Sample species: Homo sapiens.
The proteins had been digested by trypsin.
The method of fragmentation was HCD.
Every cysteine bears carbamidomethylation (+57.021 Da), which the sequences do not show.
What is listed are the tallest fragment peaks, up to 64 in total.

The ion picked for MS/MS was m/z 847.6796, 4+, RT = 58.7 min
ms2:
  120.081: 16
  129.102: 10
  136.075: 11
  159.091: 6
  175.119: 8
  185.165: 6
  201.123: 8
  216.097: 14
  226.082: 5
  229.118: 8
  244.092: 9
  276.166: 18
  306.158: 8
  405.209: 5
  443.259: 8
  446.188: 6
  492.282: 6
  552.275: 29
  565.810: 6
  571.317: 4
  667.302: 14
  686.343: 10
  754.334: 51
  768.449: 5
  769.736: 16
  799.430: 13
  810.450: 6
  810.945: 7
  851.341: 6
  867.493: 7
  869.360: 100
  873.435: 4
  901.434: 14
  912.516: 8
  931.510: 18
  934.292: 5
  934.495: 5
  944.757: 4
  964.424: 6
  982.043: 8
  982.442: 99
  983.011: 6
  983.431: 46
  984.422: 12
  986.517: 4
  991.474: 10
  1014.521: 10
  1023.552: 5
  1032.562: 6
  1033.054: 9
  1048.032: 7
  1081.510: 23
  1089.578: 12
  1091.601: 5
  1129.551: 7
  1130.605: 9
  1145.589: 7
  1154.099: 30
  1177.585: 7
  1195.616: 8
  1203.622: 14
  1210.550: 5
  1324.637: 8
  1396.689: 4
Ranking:
* SQKVQDILAFYLGRLETTNEVIDSDFETR	secure, 99%
Elemental formula: C149H235N39O51 | Precursor error: -3.0 ppm | Backbone bonds with an ion: 24 of 28 | Neutral mass: 3386.689 Da | Order not fixed by the main ion series: S1-Q2, K3-V4, G13-R14, L15-E16
Annotated peaks:
120.081	immonium F
136.075	immonium Y
175.119	y1
201.123	int DI-CO
216.097	b2
229.118	int DI
244.092	int QD
276.166	y2
405.209	y3
443.259	b4
446.188	int ETTN
492.282	b9^2
552.275	y4
565.810	b10^2
571.317	b5
667.302	y5
686.343	b6
754.334	y6
769.736	b20^3
799.430	b7
810.450	b14^2
810.945	b14^2 M+1
851.341	y7-H2O
869.360	y7
912.516	b8
931.510	b16^2
964.424	y8-H2O
982.043	b17^2
982.442	y8
991.474	y17^2
1023.552	b18-H2O^2
1032.562	b18^2
1048.032	y18^2
1081.510	y9
1089.578	b19^2
1129.551	y19^2
1130.605	b10
1145.589	b20-NH3^2
1154.099	b20^2
1203.622	b21^2
1210.550	y10